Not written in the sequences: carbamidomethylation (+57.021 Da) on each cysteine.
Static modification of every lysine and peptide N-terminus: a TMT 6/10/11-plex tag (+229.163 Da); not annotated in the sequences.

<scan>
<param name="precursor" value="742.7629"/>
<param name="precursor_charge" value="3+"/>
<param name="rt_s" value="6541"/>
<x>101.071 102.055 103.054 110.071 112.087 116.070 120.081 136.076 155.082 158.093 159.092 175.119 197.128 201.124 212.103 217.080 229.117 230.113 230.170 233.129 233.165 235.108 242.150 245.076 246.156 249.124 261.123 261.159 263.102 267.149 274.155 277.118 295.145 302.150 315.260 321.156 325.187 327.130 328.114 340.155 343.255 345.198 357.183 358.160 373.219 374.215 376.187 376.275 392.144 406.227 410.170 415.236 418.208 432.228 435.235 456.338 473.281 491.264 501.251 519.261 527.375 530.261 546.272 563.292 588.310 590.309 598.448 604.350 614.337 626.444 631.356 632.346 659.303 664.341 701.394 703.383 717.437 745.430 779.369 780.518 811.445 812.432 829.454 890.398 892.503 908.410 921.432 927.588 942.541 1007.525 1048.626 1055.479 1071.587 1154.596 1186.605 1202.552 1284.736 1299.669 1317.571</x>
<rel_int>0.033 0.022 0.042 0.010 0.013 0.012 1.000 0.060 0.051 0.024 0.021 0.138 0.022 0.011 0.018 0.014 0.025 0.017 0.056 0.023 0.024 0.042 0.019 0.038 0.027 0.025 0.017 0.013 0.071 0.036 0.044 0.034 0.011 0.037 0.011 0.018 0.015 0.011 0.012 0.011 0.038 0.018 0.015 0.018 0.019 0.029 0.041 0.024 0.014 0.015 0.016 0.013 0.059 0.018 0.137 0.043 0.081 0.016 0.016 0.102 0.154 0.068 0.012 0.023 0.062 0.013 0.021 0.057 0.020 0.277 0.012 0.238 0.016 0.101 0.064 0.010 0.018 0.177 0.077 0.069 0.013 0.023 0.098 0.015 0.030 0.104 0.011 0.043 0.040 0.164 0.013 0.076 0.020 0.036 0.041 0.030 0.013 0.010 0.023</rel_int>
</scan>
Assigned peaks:
mz,ion
175.12,y1
246.16,y2
374.22,y3
473.28,y4
588.31,y5
701.39,y6
829.45,y7
942.54,y8
1071.59,y9
1186.61,y10
343.26,b1
456.34,b2
527.38,b3
626.44,b4
780.52,b6
927.59,b7
1284.74,b10
158.09,y1-NH3
811.45,y7-H2O
812.43,y7-NH3
406.23,y7-H2O 2+
315.26,a1
598.45,a4
155.08,int PG
197.13,int VP
201.12,int LD-CO
217.08,int DE-CO
229.12,int LD
233.17,int FL-CO
242.15,int IQ
245.08,int DE
261.16,int FL
302.15,int PGF
325.19,int AVPG
358.16,int LDE
376.19,int FLD
415.24,int PGFL
530.26,int PGFLD
659.30,int PGFLDE
101.07,Q immonium
102.06,E immonium
112.09,R-NH3 immonium
120.08,F immonium
230.17,tag ion
ID: ILAVPGFLDEIQLDVQAR
Probability: 99%
Calculated mass: 2225.2623 Da; Error: +2.1 ppm; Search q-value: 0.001; Termini: one end was not made by the enzyme; Stretches of unproven order: P5-G6

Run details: Species sampled: Canis lupus. Recorded for this sample: material: serum. The protease used was trypsin. Spectra from Q Exactive.